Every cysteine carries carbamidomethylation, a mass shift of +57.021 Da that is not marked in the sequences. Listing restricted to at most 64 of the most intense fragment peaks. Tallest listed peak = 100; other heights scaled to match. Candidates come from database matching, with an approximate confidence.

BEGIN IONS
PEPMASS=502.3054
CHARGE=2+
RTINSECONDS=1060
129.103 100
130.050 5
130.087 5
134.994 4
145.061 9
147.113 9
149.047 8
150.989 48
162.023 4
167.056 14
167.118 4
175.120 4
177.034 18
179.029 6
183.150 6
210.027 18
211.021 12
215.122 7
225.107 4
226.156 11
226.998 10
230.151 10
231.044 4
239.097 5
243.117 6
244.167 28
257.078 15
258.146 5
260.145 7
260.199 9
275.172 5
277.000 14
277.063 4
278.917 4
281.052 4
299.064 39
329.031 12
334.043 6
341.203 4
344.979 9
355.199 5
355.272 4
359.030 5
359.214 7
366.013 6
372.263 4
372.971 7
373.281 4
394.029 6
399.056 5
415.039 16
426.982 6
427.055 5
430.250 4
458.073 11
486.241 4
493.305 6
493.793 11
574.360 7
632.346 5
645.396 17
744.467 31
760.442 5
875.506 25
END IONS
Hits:
1) KMVATTKPK, probability 0.99
Monoisotopic mass: 1002.5896 Da
Share of listed intensity explained: 41%
Bonds covered: 7 of 8
From protein: Nucleolar and coiled-body phosphoprotein 1 (NOLC1, Q14978)
Residues: 440-448
Taxon: Homo sapiens
Order taken from the database: none
Matched peaks: 129.10 y1-H2O+ | 130.09 y1-NH3+ | 147.11 y1+ | 226.16 y2-H2O+ | 243.12 b2-NH3+ | 244.17 y2+ | 260.15 b2+ | 341.20 b3-H2O+ | 359.21 b3+ | 372.26 y3+ | 430.25 b4+ | 493.79 precursor-NH3++ | 574.36 y5+ | 632.35 b6+ | 645.40 y6+ | 744.47 y7+ | 760.44 b7+ | 875.51 y8+

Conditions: Sampled organism(s): Homo sapiens. Recorded for this sample: strain: HEK293; material: cells; method: affinity purification LC-MS/MS, Q Exactive; treatment: Nematostella GW182 full-length bait. Protease used: trypsin. Fragmentation was done with HCD.